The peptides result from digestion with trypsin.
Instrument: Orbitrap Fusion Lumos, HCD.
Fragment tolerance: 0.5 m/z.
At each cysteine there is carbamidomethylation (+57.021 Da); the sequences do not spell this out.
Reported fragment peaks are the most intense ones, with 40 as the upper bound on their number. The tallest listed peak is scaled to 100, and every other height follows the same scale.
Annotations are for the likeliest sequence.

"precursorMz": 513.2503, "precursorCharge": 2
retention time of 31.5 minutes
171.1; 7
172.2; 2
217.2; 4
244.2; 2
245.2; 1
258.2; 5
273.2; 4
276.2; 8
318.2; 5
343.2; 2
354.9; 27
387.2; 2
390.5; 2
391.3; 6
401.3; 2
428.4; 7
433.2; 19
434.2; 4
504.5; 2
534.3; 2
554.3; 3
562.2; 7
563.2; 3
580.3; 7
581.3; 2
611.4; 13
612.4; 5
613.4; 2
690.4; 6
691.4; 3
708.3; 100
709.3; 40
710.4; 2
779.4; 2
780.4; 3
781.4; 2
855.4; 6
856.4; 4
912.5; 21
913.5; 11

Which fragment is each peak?
276.2: y2+; 391.3: y3+; 554.3: y4+; 611.4: y5+; 708.3: y6+; 354.9: y6++; 855.4: y7+; 428.4: y7++; 912.5: y8+; 171.1: b2+; 318.2: b3+; 258.2: y2-H2O+; 690.4: y6-H2O+; 612.4: y5+ isotope; 709.3: y6+ isotope; 856.4: y7+ isotope; 913.5: y8+ isotope

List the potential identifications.
  LGFPGYDEK (0.99)